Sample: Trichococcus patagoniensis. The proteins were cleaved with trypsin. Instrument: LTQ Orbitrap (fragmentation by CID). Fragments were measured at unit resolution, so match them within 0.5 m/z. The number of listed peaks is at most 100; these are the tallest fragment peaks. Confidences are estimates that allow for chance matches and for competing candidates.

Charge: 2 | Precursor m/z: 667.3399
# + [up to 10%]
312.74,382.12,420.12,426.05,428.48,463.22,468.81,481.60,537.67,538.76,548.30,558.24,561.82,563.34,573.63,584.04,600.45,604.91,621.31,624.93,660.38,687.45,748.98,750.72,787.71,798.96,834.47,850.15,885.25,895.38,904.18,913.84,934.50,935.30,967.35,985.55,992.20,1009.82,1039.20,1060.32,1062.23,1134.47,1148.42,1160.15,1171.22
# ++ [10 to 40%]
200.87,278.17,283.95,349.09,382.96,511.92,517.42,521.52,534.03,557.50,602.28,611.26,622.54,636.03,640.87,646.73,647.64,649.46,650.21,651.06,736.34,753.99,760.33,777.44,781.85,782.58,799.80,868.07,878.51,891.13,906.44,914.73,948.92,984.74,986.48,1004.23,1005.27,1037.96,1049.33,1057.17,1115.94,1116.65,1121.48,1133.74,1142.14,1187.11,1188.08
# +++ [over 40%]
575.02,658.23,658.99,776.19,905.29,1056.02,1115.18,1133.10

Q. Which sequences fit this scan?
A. TVT[Formyl]VEEINAAMK
Match probability: 85%

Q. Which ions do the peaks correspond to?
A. 200.87 = b2, 278.17 = y2, 349.09 = y3, 420.12 = y4, 534.03 = y5, 658.23 = precursor-H2O^2, 658.99 = precursor-NH3^2, 776.19 = y7, 905.29 = y8, 906.44 = y8+i, 967.35 = b9-H2O, 1004.23 = y9, 1005.27 = y9+i, 1133.10 = y10

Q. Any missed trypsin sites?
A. Zero.